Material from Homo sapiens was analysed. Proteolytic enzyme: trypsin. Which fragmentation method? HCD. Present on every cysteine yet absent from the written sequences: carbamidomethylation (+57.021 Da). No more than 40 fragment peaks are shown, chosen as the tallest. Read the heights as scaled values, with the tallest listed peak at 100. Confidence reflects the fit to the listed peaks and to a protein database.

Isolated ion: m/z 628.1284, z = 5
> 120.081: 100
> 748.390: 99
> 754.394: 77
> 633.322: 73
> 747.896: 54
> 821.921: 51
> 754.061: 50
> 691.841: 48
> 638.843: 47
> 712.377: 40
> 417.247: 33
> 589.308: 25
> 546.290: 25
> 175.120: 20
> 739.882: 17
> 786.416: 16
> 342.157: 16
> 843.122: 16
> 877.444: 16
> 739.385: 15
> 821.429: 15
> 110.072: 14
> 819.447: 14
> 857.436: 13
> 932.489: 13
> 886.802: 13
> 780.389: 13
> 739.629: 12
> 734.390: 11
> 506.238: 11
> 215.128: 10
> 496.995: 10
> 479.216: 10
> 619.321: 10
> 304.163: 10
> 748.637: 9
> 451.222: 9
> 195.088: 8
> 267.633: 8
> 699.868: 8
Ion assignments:
110.07: immonium H
120.08: immonium F
175.12: y1
195.09: int GH
304.16: y2
342.16: b3
417.25: y3
451.22: a4
479.22: b4
506.24: int GRYE
546.29: y4
589.31: b11^2
633.32: y5
638.84: b12^2
691.84: y11^2
712.38: b13^2
739.39: b14-NH3^2
739.88: b14-NH3^2+i
747.90: b14^2
748.39: y12^2
754.06: b20^3
754.39: b20^3+i
780.39: y6
786.42: b21^3
819.45: y21^3
821.43: b15^2
821.92: y13^2
843.12: y22^3
857.44: y14^2
877.44: y7
886.80: y23^3
932.49: y24^3
Peptide call: FGHHMAVLRGAVFAFLGRYEPFSEIER (confidence 0.99)
Modifications: none; Mass error: +6.1 ppm; Explained intensity: 93%; Bonds covered: 17 of 26; Protein: Kelch-like protein 34 (KLHL34, Q8N239); Precursor neutral mass: 3135.606 Da